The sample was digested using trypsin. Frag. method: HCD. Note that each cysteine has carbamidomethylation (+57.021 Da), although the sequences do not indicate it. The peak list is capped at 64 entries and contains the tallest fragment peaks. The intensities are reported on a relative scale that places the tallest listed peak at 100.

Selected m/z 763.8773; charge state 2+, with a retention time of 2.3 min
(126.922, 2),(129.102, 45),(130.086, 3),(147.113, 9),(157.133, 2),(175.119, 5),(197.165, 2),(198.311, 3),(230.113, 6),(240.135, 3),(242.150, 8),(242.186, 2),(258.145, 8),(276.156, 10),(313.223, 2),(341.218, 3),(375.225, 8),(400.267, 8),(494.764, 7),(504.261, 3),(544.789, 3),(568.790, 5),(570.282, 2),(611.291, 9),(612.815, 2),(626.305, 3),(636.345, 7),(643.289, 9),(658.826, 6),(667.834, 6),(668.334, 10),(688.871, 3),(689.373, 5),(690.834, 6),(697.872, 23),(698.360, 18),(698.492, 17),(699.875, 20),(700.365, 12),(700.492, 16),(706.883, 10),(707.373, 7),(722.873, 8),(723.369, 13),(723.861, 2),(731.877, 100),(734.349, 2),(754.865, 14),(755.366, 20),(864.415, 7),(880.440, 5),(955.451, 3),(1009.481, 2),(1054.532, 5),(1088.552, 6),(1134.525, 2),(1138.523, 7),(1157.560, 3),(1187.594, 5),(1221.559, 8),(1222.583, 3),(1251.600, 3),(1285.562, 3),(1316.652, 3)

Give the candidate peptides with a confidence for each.
* KIM(+15.99)EETM(+15.99)KEVEK (confidence 99%)

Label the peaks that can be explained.
147.113 -> y1 +K | 276.156 -> y2 +E | 375.225 -> y3 +V | 504.261 -> y4 +E | 880.440 -> y7 +TM(+15.99)K | 1009.481 -> y8 +E | 1138.523 -> y9 +E | 1285.562 -> y10 +M(+15.99) | 643.289 -> y10²⁺ | 242.186 -> b2 +KI | 1251.600 -> b10 | 626.305 -> b10²⁺ | 690.834 -> b11²⁺ +E | 129.102 -> y1-H2O | 130.086 -> y1-NH3 | 258.145 -> y2-H2O | 611.291 -> y10-CH4SO²⁺ | 1134.525 -> b9-H2O | 1187.594 -> b10-CH4SO | 731.877 -> precursor-CH4SO²⁺ | 754.865 -> precursor-H2O²⁺ | 755.366 -> precursor-NH3²⁺

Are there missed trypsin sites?
n = 2; after K1 and K8.

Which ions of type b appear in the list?
b2, b10 and b11.